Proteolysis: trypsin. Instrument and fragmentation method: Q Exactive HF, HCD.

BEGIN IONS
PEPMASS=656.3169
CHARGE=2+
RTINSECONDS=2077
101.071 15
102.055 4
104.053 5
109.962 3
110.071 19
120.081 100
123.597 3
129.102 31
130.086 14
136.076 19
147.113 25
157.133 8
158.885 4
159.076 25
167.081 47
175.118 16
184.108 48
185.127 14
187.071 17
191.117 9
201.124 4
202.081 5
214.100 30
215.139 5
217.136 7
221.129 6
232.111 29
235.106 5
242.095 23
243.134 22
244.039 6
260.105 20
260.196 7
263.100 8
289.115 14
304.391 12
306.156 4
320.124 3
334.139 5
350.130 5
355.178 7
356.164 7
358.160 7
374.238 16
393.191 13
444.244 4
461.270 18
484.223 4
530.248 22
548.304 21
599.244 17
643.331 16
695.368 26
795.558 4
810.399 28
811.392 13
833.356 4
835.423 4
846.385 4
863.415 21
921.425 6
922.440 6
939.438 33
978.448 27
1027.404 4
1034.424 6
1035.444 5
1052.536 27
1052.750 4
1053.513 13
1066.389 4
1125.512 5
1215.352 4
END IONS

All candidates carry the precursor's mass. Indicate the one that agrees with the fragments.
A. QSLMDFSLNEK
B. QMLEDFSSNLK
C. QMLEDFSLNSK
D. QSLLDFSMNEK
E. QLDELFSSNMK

Final answer: B, QMLEDFSSNLK. Matched b and y ion counts: 2 for A, 10 for B, 8 for C, 2 for D and 1 for E.

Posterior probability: 99%
Matched peaks: 101.071 a1 | 102.055 imm E | 104.053 imm M | 120.081 imm F | 129.102 y1-H2O | 130.086 y1-NH3 | 147.113 y1 | 202.081 internal SN | 215.139 internal LE-CO | 232.111 a2 | 235.106 internal FS | 242.095 b2-H2O | 243.134 internal LE | 260.105 b2 | 260.196 y2 | 263.100 internal DF | 289.115 internal SSN | 350.130 internal DFS | 355.178 b3-H2O | 356.164 b3-NH3 | 358.160 internal LED | 374.238 y3 | 444.244 y4-NH3 | 461.270 y4 | 484.223 b4-H2O | 548.304 y5 | 599.244 b5-H2O | 695.368 y6 | 810.399 y7 | 833.356 b7-H2O | 921.425 y8-H2O | 939.438 y8 | 1034.424 b9-H2O | 1052.536 y9